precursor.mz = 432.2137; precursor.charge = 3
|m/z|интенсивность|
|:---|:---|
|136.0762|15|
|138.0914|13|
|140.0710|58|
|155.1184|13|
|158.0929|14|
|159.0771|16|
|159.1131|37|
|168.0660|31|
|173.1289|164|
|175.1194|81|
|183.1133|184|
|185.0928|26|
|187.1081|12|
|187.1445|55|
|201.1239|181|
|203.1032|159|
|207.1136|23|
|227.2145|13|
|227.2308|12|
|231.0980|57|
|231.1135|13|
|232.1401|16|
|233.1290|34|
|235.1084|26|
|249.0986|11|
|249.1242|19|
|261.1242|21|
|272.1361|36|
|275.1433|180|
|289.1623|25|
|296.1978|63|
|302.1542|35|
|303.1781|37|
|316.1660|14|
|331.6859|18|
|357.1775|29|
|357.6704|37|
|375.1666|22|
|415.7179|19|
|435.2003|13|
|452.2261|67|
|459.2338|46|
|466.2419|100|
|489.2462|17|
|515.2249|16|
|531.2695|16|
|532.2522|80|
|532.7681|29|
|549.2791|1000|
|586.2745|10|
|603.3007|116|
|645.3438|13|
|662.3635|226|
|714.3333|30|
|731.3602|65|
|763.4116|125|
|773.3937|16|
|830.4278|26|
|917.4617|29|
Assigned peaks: y1 at 175.12, y2 at 232.14, y3 at 303.18, y4 at 466.24, y5 at 603.30, y5++ at 302.15, y6 at 731.36, y7 at 830.43, y7++ at 415.72, y8 at 917.46, y8++ at 459.23, y9++ at 532.77, b2 at 231.10, b9++ at 532.25, y1-NH3 at 158.09, y5-NH3 at 586.27, y6-NH3 at 714.33, y6-NH3++ at 357.67, a2 at 203.10, internal SVQH at 452.23, imm. Y at 136.08
Potential peptides:
1) TEFSVQHYAGR (confidence 99%)
Elemental formula: C57H83N17O18; Monoisotopic mass: 1293.6102 Da; Bonds covered: 9 of 10; From protein: Myosin-11a isoform X1 (myh11a, A0A8M9QFE6); Location: 580-590; Observed mass: 1293.619 Da

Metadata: Organism: Danio rerio. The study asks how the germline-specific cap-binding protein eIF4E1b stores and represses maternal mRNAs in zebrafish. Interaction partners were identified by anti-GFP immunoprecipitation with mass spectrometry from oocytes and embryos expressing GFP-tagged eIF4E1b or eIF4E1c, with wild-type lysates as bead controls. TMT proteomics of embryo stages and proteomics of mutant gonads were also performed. Protein cleavage by trypsin. Fragmentation by HCD.